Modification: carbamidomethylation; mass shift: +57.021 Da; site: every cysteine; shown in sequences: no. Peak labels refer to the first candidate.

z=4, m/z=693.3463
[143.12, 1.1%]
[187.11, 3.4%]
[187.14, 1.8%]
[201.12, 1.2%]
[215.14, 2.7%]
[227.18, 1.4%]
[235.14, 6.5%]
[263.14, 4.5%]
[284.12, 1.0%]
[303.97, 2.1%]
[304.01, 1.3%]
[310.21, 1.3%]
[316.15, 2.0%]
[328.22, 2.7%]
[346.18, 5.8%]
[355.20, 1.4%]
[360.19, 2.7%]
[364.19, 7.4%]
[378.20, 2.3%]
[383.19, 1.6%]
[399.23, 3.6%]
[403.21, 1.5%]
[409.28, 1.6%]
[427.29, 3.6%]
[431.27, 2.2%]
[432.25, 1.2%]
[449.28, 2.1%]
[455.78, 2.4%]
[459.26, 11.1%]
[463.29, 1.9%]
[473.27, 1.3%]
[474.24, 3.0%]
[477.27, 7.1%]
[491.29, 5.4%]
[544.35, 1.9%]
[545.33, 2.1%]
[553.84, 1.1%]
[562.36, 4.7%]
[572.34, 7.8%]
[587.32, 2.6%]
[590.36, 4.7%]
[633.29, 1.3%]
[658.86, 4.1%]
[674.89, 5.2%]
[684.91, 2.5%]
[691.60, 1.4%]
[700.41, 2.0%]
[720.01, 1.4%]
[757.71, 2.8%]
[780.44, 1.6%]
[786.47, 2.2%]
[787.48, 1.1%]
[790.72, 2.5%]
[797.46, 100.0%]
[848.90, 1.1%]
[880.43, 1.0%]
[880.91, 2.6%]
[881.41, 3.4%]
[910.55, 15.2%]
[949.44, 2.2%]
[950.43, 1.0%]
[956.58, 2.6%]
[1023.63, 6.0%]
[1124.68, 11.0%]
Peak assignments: 880.43: y8, 880.91: y17++, 949.44: y18++ +H, 633.29: y18+++, 720.01: y20+++ +FL, 757.71: y21+++ +I, 790.72: y22+++ +V, 459.26: y4-NH3, 284.12: b3-H2O, 383.19: b4-H2O, 881.41: y17++ 13C
Peptide: ETAVVIFLHGLGDTGHGWADAM(ox)TSIR [60%]

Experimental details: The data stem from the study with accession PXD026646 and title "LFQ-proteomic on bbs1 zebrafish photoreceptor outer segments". Sample organism: Danio rerio. Experimental condition: material: photoreceptor outer segments (retina); genotype: wild type sibling; time: adult, 5 months; extract: sucrose gradient enriched outer segments. The protease used was trypsin. The instrument in this experiment was Q Exactive HF; ions were fragmented by HCD.